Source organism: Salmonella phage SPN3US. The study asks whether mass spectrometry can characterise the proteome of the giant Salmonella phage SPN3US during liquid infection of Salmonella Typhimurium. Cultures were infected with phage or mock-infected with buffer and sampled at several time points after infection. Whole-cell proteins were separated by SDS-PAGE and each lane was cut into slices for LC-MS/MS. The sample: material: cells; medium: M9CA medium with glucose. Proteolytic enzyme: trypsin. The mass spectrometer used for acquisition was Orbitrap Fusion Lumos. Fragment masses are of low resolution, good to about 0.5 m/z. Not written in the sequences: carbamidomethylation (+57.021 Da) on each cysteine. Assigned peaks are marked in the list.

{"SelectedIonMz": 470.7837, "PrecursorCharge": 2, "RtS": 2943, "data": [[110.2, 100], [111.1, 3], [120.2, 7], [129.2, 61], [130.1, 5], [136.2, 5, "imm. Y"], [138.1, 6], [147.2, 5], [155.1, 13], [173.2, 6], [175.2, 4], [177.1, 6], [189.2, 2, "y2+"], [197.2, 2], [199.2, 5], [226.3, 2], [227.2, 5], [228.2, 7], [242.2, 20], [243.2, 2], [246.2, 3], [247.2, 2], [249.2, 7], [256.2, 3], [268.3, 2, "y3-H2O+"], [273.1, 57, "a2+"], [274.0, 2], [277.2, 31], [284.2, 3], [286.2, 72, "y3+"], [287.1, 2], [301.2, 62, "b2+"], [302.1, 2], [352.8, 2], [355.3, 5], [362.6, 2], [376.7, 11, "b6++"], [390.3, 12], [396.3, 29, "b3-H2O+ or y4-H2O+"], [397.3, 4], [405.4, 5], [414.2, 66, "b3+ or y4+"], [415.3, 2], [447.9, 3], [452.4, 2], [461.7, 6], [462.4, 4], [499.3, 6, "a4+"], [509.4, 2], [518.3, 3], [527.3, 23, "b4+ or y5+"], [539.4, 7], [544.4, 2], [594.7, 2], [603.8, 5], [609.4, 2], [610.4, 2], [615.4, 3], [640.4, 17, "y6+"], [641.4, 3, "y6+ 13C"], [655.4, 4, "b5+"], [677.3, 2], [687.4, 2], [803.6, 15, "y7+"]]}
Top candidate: HYLIKPGL
Confidence in the match: near certain, 99%
Elemental formula: C46H73N11O10; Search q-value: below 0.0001; Neutral mass: 939.553 Da